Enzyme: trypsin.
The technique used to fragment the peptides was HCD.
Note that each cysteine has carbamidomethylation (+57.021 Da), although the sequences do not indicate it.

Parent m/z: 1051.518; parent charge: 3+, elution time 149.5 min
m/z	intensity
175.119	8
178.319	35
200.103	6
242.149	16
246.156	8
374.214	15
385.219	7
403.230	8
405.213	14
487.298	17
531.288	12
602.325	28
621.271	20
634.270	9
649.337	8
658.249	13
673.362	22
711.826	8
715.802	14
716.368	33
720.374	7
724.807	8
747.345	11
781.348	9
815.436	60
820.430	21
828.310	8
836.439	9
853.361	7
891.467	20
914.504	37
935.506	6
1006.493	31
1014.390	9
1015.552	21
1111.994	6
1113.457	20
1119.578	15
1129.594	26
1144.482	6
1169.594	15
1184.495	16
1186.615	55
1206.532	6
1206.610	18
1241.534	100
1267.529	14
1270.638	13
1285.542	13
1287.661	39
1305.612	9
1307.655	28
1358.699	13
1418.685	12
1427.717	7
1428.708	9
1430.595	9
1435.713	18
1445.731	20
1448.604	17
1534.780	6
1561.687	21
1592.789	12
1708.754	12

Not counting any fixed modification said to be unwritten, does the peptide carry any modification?
No, there is none to report.

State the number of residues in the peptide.
The peptide has 29 residues.

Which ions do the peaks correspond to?
y_3 403.230 | y_4 531.288 | y_5 602.325 | y_6 673.362 | y_7 820.430 | y_8 891.467 | y_9 1006.493 | y_10 1119.578 | y_11 1206.610 | y_12 1307.655 | y_13 1435.713 | y_14 1534.780 | b_2 242.149 | b_3 405.213 | b_5 649.337 | b_6 720.374 | b_12 1305.612 | y_3-18 385.219 | y_13-17 1418.685

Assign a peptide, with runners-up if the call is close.
LQYMLANGDEAVAQNVQTSLDAFAAQQQK [confident]

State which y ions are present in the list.
y3, y4, y5, y6, y7, y8, y9, y10, y11, y12, y13 and y14.

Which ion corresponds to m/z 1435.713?
m/z 1435.713 = y_13; the last 13 residues (QTSLDAFAAQQQK), charge 1+.

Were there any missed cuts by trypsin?
Zero missed sites.